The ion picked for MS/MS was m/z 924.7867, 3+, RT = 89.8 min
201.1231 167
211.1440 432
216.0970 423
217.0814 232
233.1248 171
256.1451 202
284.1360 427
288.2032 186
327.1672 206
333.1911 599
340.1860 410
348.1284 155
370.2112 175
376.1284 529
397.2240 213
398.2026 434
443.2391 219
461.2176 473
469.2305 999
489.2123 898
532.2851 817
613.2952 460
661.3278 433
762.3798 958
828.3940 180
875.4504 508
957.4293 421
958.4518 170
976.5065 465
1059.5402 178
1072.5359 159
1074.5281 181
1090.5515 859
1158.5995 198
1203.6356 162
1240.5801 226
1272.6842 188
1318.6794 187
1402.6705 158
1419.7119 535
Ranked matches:
#1 SGAC[Carbamidomethyl]LPIEEPWLTDINTLTEAQWK, confident, 99%
Elemental formula: C124H190N30O40S | Calculated monoisotopic mass: 2771.3476 Da | Mass error: -3.4 ppm | Intensity explained: 80% | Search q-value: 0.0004 | Source protein: Uncharacterized protein (DPMN_001002, A0A9D4MJ36) | Observed mass: 2771.338 Da | Order not shown by the fragments: S1-A3, P6-E8, P10-W11, A21-Q22, W23-K24
Annotation:
201.1231 167 ?
211.1440 432 LP internal
216.0970 423 b3
217.0814 232 TD internal
233.1248 171 ?
256.1451 202 ?
284.1360 427 ?
288.2032 186 ?
327.1672 206 ?
333.1911 599 y2
340.1860 410 PIE internal
348.1284 155 ?
370.2112 175 ?
376.1284 529 b4
397.2240 213 PWL internal
398.2026 434 ?
443.2391 219 y3-H2O
461.2176 473 a5
469.2305 999 PIEE internal
489.2123 898 b5
532.2851 817 y4
613.2952 460 PWLTD internal
661.3278 433 y5
762.3798 958 y6
828.3940 180 b8
875.4504 508 y7
957.4293 421 b9
958.4518 170 ?
976.5065 465 y8
1059.5402 178 ?
1072.5359 159 y9-H2O
1074.5281 181 ?
1090.5515 859 y9
1158.5995 198 ?
1203.6356 162 y10
1240.5801 226 b11
1272.6842 188 ?
1318.6794 187 y11
1402.6705 158 y12-NH3
1419.7119 535 y12

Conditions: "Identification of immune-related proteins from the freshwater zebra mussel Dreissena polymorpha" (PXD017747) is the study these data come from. The sample comes from Dreissena polymorpha. The study looks for immune proteins of the zebra mussel Dreissena polymorpha by exposing pooled hemolymph ex vivo for 4 h to the protozoan Cryptosporidium parvum or to RNA poly I:C (a virus mimic), against unexposed controls. Hemocytes and plasma were analysed separately by label-free shotgun proteomics, with five replicates per condition and compartment. The proteins had been digested by trypsin. Spectrometer: Q Exactive HF.